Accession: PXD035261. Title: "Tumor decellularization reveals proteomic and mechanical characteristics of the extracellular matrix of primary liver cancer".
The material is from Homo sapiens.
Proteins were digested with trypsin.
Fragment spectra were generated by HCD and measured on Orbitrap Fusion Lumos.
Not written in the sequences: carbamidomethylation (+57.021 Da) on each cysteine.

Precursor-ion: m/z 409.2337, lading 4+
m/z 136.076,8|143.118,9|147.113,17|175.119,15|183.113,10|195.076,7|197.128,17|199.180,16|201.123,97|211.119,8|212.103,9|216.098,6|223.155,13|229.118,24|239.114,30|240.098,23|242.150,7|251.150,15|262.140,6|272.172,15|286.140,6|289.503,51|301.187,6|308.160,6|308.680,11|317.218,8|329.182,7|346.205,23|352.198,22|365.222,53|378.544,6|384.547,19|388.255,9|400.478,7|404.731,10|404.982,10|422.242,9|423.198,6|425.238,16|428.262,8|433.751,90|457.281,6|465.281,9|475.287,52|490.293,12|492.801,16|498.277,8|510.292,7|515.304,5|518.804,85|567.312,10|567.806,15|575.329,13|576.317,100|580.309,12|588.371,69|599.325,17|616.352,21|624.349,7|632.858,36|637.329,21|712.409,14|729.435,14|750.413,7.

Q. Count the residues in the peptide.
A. Number of residues: 14.

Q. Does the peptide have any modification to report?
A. No.

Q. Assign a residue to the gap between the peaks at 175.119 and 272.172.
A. Observed difference: 97.053. Matching residue: proline (P). Residue mass: 97.053.

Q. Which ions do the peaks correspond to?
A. 175.119 -> y1 +R, 272.172 -> y2 +P, 515.304 -> y4 +SR, 616.352 -> y5 +T, 308.680 -> y5^2, 729.435 -> y6 +L, 365.222 -> y6^2, 433.751 -> y7^2 +H, 289.503 -> y7^3, 490.293 -> y8^2 +L, 518.804 -> y9^2 +G, 346.205 -> y9^3, 576.317 -> y10^2 +D, 384.547 -> y10^3, 632.858 -> y11^2 +L, 422.242 -> y11^3, 498.277 -> y4-17, 599.325 -> y5-17, 712.409 -> y6-17, 425.238 -> y7-17^2, 510.292 -> y9-17^2, 567.312 -> y10-18^2, 567.806 -> y10-17^2, 624.349 -> y11-17^2, 239.114 -> b2-18, 240.098 -> b2-17, 352.198 -> b3-18, 465.281 -> b4-18, 580.309 -> b5-18, 637.329 -> b6-18, 750.413 -> b7-18, 404.731 -> parent-18^4, 201.123 -> int LD-28, 223.155 -> int LH-28, 229.118 -> int LD, 242.150 -> int QI, 251.150 -> int LH, 286.140 -> int LDG, 423.198 -> int DGLH, 404.982 -> parent-18^4 isotope

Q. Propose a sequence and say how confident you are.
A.
#1 QQILDGLHLTSRPR (high, 99%)

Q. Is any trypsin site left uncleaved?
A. Zero missed sites.

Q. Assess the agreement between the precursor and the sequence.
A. m/z calculated: 409.2338. Resulting error: -0.2 ppm.